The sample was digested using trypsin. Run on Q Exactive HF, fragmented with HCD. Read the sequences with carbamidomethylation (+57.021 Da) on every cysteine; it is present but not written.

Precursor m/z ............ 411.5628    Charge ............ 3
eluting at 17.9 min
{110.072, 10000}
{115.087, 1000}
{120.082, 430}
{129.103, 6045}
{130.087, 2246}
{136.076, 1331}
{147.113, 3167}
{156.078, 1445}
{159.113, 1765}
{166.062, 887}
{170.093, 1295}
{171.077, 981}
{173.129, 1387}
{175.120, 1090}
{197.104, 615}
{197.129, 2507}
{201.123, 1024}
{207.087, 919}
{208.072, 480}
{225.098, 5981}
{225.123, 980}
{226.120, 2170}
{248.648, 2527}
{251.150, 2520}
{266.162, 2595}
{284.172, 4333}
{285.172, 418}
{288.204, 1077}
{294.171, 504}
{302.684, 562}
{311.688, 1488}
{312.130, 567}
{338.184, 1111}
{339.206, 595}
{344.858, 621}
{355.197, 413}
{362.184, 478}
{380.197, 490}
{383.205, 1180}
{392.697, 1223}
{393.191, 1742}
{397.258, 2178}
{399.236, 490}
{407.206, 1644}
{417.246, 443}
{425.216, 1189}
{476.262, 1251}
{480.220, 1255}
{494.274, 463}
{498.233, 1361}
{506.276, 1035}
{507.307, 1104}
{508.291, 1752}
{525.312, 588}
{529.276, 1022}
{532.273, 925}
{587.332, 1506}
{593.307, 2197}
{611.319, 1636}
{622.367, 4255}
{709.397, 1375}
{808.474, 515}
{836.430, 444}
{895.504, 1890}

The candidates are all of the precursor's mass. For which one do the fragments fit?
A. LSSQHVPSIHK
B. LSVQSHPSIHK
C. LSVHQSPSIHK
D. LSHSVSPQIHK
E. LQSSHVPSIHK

The answer is D.

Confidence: very strong
Interpreted peaks: 110.07 (imm(H)), 129.10 (y1-H2O), 130.09 (y1-NH3), 147.11 (y1), 173.13 (a2), 197.10 (int. SH-CO), 201.12 (b2), 207.09 (int. SH-H2O), 225.10 (int. SH), 226.12 (int. PQ), 251.15 (int. IH), 266.16 (y2-H2O), 284.17 (y2), 311.69 (y5++), 312.13 (int. SHS), 338.18 (b3), 339.21 (int. PQI), 344.86 (y9+++), 397.26 (y3), 407.21 (b4-H2O), 425.22 (b4), 476.26 (int. PQIH), 506.28 (b5-H2O), 507.31 (y4-H2O), 508.29 (y4-NH3), 525.31 (y4), 593.31 (b6-H2O), 611.32 (b6), 622.37 (y5), 709.40 (y6), 808.47 (y7), 836.43 (b8), 895.50 (y8)